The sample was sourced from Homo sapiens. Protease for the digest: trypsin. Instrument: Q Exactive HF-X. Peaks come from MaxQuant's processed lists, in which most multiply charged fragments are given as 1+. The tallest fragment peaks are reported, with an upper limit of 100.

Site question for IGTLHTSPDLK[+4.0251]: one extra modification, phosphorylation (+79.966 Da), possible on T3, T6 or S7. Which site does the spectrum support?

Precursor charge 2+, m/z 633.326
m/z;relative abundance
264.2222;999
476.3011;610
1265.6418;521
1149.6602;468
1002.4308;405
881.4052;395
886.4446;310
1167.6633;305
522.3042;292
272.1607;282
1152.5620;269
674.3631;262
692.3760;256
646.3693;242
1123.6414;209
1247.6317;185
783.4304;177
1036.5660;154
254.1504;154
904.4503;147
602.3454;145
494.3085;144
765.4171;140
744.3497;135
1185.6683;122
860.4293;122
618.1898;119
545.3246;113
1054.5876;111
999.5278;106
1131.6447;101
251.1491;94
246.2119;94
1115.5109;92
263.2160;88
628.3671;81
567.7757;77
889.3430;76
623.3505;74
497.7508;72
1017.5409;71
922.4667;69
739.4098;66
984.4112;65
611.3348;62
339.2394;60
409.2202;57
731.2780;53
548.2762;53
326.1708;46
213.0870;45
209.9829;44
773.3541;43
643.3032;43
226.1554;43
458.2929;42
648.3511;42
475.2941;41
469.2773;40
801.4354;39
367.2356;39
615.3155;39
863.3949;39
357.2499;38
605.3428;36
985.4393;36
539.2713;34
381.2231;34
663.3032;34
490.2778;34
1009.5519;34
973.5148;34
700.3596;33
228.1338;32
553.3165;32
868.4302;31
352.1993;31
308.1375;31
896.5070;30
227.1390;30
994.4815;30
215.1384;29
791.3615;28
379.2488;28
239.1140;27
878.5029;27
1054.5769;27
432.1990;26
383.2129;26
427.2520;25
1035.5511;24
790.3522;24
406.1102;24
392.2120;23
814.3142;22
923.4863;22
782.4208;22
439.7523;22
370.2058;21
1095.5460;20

The modification resides on S7; written in full, IGTLHTS[+79.9663]PDLK[+4.0251]. b6 at 623.3505 and y5 at 643.3032 can be explained by S7 but not by T6. It is S7, and not T3, that fits b3 at 272.1607, b5 at 522.3042 and y7 at 881.4052.

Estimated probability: 99%
Fragment annotation:
264.22 y2
379.25 y3
476.30 y4
643.30 y5
744.35 y6
881.41 y7
994.48 y8
497.75 y8^2
1095.55 y9
548.28 y9^2
1152.56 y10
272.16 b3
522.30 b5
623.35 b6
790.35 b7
1002.43 b9
1115.51 b10
246.21 y2-H2O
458.29 y4-H2O
545.32 y5-H3PO4
646.37 y6-H3PO4
783.43 y7-H3PO4
863.39 y7-H2O
432.20 y7-H2O^2
896.51 y8-H3PO4
539.27 y9-H2O^2
1054.59 y10-H3PO4
567.78 y10-H2O^2
254.15 b3-H2O
367.24 b4-H2O
605.34 b6-H2O
692.38 b7-H3PO4
904.45 b9-H3PO4
984.41 b9-H2O
1017.54 b10-H3PO4
494.31 a5
1265.64 p
213.09 internal PD
215.14 internal TL
239.11 internal HT
251.15 internal LH
326.17 internal PDL
352.20 internal TLH
406.11 internal HTS[+79.9663]
409.22 internal GTLH